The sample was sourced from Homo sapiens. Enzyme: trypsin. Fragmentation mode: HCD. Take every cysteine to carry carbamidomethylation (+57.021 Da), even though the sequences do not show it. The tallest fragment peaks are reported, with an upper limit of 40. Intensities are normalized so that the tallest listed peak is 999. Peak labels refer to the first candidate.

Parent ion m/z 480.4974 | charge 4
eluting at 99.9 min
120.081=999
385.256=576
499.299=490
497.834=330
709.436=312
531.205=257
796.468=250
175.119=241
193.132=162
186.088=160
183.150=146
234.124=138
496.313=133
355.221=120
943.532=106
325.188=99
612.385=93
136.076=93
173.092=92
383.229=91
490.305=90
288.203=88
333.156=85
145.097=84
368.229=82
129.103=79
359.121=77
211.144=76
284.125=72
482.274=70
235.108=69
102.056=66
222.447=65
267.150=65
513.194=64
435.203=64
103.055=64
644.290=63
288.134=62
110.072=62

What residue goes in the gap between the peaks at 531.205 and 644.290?
A residue mass of 113.084, that of leucine or isoleucine (L/I), matches the observed gap of 113.085.

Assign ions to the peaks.
102.056 = Imm-E; 120.081 = Imm-F; 145.097 = a2; 173.092 = b2; 175.119 = y1; 183.150 = PL-CO internal; 186.088 = AN internal; 193.132 = y3²⁺; 211.144 = PL internal; 235.108 = FS internal; 284.125 = b3-H2O; 288.203 = y2; 325.188 = PLN internal; 333.156 = ANF internal; 355.221 = y6²⁺; 359.121 = END internal; 368.229 = y3-NH3; 385.256 = y3; 482.274 = y4-NH3; 499.299 = y4; 513.194 = b5-H2O; 531.205 = b5; 612.385 = y5; 644.290 = b6; 709.436 = y6; 796.468 = y7; 943.532 = y8

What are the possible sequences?
ATENDIANFFSPLNPIR, probability 99%

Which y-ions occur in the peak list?
y1, y2, y3, y4, y5, y6, y7 and y8.

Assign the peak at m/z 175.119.
You are looking at y1 at m/z 175.119, which corresponds to the last residue (R), charge 1+.

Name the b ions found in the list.
b2, b5 and b6.

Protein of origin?
Heterogeneous nuclear ribonucleoprotein H3 (HNRNPH3, P31942), residues 206 to 222.